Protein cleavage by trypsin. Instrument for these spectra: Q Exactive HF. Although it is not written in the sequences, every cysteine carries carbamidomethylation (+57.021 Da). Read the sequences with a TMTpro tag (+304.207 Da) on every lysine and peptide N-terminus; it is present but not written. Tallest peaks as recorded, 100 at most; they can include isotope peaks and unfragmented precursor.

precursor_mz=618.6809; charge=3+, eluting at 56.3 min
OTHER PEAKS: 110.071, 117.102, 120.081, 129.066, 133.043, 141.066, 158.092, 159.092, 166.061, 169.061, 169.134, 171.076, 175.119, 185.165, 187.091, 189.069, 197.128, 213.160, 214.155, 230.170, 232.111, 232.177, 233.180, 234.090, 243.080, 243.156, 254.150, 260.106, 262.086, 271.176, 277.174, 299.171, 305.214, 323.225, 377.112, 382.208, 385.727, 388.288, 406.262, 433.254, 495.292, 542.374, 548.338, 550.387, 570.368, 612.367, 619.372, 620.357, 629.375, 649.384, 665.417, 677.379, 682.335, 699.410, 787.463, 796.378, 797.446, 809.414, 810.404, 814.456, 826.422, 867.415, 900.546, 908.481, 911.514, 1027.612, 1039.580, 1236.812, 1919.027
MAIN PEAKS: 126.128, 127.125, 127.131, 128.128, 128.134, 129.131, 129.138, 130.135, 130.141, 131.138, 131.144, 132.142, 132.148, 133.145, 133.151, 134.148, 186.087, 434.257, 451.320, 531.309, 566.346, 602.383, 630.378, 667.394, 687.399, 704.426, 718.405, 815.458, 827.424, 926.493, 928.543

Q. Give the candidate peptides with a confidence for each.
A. EPVGQIVCTDK, probability 99%

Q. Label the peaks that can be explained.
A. reporter (126.13), reporter (127.13), reporter (127.13), reporter (128.13), reporter (128.13), reporter (129.13), reporter (129.14), reporter (130.14), reporter (130.14), reporter (131.14), reporter (131.14), reporter (132.14), reporter (132.15), C(cam) immonium (133.04), reporter (133.15), reporter (133.15), reporter (134.15), int(GQ-CO) (158.09), int(PV-CO) (169.13), int(IV-CO) (185.17), int(GQ) (186.09), int(GQ) isotope (187.09), int(PV) (197.13), int(IV) (213.16), int(VC-CO) (232.11), int(CT-CO) (234.09), int(PVG) (254.15), int(VC) (260.11), int(CT) (262.09), int(GQI) (299.17), tag ion (305.21), int(CTD) (377.11), int(PVGQ) (382.21), a1 (406.26), b1 (434.26), y1 (451.32), int(PVGQI) (495.29), b2 (531.31), y2-H2O (548.34), y2 (566.35), a3 (602.38), b3-H2O (612.37), b3 (630.38), y3-H2O (649.38), y3 (667.39), b4 (687.40), a5 (787.46), b5-H2O (797.45), y4-H2O (809.41), y4-NH3 (810.40), b5 (815.46), y4 (827.42), a6 (900.55), y5-H2O (908.48), b6-NH3 (911.51), y5 (926.49), b6 (928.54), b7 (1027.61), y6 (1039.58)

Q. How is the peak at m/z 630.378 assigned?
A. m/z 630.378 represents b3, namely the first 3 residues (EPV), charge 1+.

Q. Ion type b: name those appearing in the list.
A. b1, b2, b3, b4, b5, b6 and b7.